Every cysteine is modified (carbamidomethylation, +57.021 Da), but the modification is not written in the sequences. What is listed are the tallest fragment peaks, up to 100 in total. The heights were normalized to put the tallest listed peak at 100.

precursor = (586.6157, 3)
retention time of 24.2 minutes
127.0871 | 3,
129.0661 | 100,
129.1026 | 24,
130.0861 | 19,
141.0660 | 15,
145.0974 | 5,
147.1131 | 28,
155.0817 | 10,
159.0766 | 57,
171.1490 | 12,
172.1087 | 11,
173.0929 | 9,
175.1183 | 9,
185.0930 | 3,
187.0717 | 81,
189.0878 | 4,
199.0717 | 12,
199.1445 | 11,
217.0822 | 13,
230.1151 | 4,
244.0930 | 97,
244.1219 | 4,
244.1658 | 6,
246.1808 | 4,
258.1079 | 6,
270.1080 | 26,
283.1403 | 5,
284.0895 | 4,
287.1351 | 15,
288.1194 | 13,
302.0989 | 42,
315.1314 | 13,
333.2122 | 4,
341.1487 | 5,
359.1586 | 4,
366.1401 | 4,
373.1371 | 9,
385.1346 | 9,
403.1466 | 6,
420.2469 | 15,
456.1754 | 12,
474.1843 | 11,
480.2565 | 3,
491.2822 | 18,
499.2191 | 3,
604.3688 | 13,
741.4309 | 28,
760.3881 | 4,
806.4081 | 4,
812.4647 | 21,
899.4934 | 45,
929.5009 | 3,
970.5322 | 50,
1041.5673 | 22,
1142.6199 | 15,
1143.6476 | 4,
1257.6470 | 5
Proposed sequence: GADADADTAASAHLASSVK [99%]
Explained intensity: 86%; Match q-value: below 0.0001; Neutral mass: 1756.825 Da; Residues whose order the peaks leave open: G1-A2, D5-A6
Peak labels: 147.1131: y1, 246.1808: y2, 333.2122: y3, 420.2469: y4, 491.2822: y5, 604.3688: y6, 741.4309: y7, 812.4647: y8, 899.4934: y9, 970.5322: y10, 1041.5673: y11, 1142.6199: y12, 1257.6470: y13, 129.0661: b2, 244.0930: b3, 315.1314: b4, 129.1026: y1-H2O, 130.0861: y1-NH3, 287.1351: a4, 141.0660: internal AS-H2O, 145.0974: internal TA-CO, 155.0817: internal TA-H2O, 159.0766: internal AS, 173.0929: internal TA, 187.0717: internal AD, 189.0878: internal DT-CO, 199.0717: internal DT-H2O, 217.0822: internal DT, 230.1151: internal AAS, 258.1079: internal ADA, 270.1080: internal ADT-H2O, 288.1194: internal ADT, 302.0989: internal DAD, 359.1586: internal ADTA, 373.1371: internal ADAD, 403.1466: internal DADT

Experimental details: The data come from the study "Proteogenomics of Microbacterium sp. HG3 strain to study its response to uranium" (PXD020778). Taxon: Microbacterium sp. Proteolysis: trypsin. Tandem mass spectra were obtained on Q Exactive HF.